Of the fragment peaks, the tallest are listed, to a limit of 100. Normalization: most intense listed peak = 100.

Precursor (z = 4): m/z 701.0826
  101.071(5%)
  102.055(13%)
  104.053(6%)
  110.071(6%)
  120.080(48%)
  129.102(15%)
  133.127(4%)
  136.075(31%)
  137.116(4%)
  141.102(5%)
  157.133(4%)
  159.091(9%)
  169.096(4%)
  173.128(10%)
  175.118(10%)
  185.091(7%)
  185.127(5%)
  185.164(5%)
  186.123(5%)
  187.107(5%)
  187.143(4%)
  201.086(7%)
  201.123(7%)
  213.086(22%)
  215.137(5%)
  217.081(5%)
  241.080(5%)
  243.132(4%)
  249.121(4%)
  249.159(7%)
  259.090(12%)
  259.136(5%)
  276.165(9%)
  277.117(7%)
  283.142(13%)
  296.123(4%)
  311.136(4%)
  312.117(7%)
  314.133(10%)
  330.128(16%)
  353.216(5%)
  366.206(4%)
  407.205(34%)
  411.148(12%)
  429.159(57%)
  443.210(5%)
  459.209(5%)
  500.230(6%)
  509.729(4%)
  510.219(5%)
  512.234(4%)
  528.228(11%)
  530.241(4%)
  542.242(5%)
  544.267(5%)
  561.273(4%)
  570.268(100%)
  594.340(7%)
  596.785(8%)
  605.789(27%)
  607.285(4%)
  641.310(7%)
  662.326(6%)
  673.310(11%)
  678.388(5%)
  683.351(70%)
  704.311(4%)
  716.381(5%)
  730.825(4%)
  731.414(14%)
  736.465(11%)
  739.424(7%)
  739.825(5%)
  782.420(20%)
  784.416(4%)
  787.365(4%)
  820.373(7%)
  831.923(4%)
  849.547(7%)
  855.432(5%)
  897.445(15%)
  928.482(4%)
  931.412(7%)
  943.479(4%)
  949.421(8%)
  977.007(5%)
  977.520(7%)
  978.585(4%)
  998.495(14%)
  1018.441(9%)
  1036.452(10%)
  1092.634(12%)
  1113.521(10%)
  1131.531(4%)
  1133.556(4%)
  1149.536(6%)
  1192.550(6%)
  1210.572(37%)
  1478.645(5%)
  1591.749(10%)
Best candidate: GTKQEEFESIEEALPDTDVLYMTR
ID confidence: very high
Close rivals: none close
Modifications: none | Chemical formula: C121H189N29O45S | Theoretical neutral mass: 2800.3113 Da | Error: -3.6 ppm | Protein match: Multifunctional protein CAD (CAD, P27708) | Taxon: Homo sapiens | Neutral mass: 2800.301 Da | Residues whose order the peaks leave open: G1-E5
Peak assignments: {"101.071": "immonium Q", "102.055": "immonium E", "104.053": "immonium M", "120.080": "immonium F", "136.075": "immonium Y", "157.133": "int. AL-CO", "173.128": "int. SI-CO", "175.118": "y1", "185.091": "int. PD-CO", "185.127": "int. AL", "201.086": "int. EA", "201.123": "int. SI", "213.086": "int. PD", "215.137": "int. IE-CO", "217.081": "int. ES", "241.080": "int. EE-H2O", "243.132": "int. IE", "249.121": "int. EF-CO", "259.090": "int. EE", "259.136": "y2-NH3", "276.165": "y2", "277.117": "int. EF", "296.123": "int. PDT-H2O", "312.117": "int. EEA-H2O", "314.133": "int. PDT", "330.128": "int. EEA", "407.205": "y3", "429.159": "int. PDTD", "443.210": "int. IEEA", "459.209": "int. ESIE", "509.729": "b9-H2O^2+", "510.219": "b9-NH3^2+", "528.228": "int. PDTDV", "544.267": "b5", "570.268": "y4", "596.785": "y10-H2O^2+", "605.789": "y10^2+", "641.310": "int. PDTDVL", "662.326": "y11^2+", "673.310": "b6", "683.351": "y5", "704.311": "b12^2+", "730.825": "b13-H2O^2+", "739.825": "b13^2+", "782.420": "y6", "787.365": "b14-H2O^2+", "820.373": "b7", "897.445": "y7", "931.412": "b8-H2O", "949.421": "b8", "998.495": "y8", "1018.441": "b9-H2O", "1036.452": "b9", "1113.521": "y9", "1131.531": "b10-H2O", "1149.536": "b10", "1192.550": "y10-H2O", "1210.572": "y10", "1478.645": "b13", "1591.749": "b14"}

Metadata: Organism(s): Homo sapiens. Recorded for this sample: extract: whole proteome; method: triplex SILAC (light/medium/heavy), basic reversed-phase fractionation, Q Exactive; silac mix: light lenalidomide 1 uM, medium lenalidomide 10 uM, heavy DMSO; fraction: 23. For digestion, trypsin was used. Ion dissociation was performed by HCD.